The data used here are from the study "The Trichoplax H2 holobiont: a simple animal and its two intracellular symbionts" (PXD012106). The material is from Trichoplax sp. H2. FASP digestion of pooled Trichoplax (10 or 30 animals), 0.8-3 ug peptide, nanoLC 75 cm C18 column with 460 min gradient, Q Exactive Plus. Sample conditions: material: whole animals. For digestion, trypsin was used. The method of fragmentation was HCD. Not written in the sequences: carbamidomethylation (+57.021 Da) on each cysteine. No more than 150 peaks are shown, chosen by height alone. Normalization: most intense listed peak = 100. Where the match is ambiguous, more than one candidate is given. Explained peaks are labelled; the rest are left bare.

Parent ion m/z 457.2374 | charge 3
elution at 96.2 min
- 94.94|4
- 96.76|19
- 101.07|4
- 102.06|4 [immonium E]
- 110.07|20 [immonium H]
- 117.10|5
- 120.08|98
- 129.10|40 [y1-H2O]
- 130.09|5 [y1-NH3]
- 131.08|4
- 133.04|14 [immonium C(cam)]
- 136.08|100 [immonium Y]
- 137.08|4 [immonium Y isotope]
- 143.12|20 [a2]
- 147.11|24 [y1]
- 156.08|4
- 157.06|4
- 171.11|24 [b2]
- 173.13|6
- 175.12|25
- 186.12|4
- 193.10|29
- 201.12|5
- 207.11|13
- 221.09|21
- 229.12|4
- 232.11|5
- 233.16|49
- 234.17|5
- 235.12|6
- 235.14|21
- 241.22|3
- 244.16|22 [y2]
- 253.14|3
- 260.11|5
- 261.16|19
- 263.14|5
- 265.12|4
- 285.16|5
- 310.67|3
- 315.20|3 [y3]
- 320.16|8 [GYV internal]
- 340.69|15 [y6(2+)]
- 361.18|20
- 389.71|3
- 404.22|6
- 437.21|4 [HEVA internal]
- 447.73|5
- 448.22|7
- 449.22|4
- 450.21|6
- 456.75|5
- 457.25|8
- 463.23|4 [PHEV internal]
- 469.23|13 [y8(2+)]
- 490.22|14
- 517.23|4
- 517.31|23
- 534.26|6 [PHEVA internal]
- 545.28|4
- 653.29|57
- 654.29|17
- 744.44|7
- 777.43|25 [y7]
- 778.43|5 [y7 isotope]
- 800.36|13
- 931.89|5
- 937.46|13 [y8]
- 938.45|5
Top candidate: LGYVCPHEVAPK
Match probability: 99%
Calculated mass: 1368.6860 Da | Cleavages seen: 7 of 11 | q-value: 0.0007 | Residues whose order the peaks leave open: L1-G2, Y3-V4, H7-V9